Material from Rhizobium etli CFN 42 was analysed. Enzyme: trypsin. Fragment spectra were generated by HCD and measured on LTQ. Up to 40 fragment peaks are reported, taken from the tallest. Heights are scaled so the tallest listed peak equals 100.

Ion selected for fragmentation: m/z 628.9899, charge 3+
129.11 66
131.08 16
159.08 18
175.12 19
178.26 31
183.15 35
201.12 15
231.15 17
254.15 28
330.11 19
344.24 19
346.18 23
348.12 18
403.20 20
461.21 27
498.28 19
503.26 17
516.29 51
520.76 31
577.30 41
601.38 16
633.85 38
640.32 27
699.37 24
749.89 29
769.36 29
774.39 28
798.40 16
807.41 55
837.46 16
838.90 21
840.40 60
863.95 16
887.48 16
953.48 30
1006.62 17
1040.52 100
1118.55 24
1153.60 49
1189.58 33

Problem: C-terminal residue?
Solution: R (arginine).

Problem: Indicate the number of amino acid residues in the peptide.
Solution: Its length is 17 residues.

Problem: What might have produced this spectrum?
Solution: GTIDTMLISLAEHAQER (prob. 0.99)

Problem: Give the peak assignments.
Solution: y1 175.12; y4 503.26; y5 640.32; y6 769.36; y7 840.40; y8 953.48; y9 1040.52; y9++ 520.76; y10 1153.60; y10++ 577.30; y11++ 633.85; y12++ 699.37; y13++ 749.89; y14++ 807.41; y15++ 863.95; b2 159.08; y14-H2O++ 798.40; b3-H2O 254.15; a2 131.08; int. IS 201.12; int. DTM-H2O 330.11; int. TML 346.18; int. DTM 348.12; int. IDTM 461.21

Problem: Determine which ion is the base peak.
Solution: The ion y9 accounts for m/z 1040.52: the last 9 residues (SLAEHAQER), charge 1+.

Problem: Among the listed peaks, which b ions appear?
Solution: b2.